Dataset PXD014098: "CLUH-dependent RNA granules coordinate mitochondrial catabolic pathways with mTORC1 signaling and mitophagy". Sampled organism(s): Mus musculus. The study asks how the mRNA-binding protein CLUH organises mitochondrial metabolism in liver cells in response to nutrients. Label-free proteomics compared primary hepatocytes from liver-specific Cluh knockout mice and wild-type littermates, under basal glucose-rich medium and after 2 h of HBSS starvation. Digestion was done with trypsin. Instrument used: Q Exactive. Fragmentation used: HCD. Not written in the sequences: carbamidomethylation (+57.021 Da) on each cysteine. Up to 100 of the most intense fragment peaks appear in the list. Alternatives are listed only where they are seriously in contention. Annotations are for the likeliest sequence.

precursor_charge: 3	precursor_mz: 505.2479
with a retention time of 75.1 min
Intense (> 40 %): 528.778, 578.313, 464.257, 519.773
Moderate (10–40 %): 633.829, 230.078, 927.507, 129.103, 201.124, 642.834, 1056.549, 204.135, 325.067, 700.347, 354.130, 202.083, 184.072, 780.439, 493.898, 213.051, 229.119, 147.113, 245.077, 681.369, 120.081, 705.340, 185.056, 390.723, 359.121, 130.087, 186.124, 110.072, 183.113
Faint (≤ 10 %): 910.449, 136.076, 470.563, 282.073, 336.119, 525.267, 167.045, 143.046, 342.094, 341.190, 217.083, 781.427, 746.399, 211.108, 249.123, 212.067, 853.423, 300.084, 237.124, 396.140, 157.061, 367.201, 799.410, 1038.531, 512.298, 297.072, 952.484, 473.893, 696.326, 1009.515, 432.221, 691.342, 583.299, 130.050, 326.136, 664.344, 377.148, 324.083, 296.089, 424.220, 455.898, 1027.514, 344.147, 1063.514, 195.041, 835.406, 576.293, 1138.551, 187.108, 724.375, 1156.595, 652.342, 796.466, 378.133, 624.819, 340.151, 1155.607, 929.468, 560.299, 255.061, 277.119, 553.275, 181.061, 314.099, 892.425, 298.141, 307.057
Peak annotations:
ion	m/z
imm. F	120.081
y1-H2O	129.103
y1-NH3	130.087
imm. Y	136.076
y1	147.113
y2-H2O	186.124
y2-NH3	187.108
EV-CO internal	201.124
a2	202.083
y2	204.135
EV-H2O internal	211.108
b2-H2O	212.067
b2-NH3	213.051
DE-CO internal	217.083
EV internal	229.119
b2	230.078
DE internal	245.077
EF-CO internal	249.123
EF internal	277.119
DEV-H2O internal	326.136
y6^2+	341.190
b3-NH3	342.094
DEV internal	344.147
b3	359.121
y3	367.201
y7^2+	390.723
y4	424.220
y8^2+	464.257
y9-H2O^2+	519.773
y5	525.267
y9^2+	528.778
y10^2+	578.313
y11-H2O^2+	633.829
y11^2+	642.834
y6-NH3	664.344
y6	681.369
y12-H2O^2+	691.342
y12^2+	700.347
y7	780.439
y8	927.507
y9-H2O	1038.531
y9	1056.549
Interpretation: NDEVEFVRTGYGK
Confidence: 99%
Modified residues: none | Elemental formula: C66H100N18O23 | Calculated monoisotopic mass: 1512.7209 Da | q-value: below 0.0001 | Observed mass: 1512.722 Da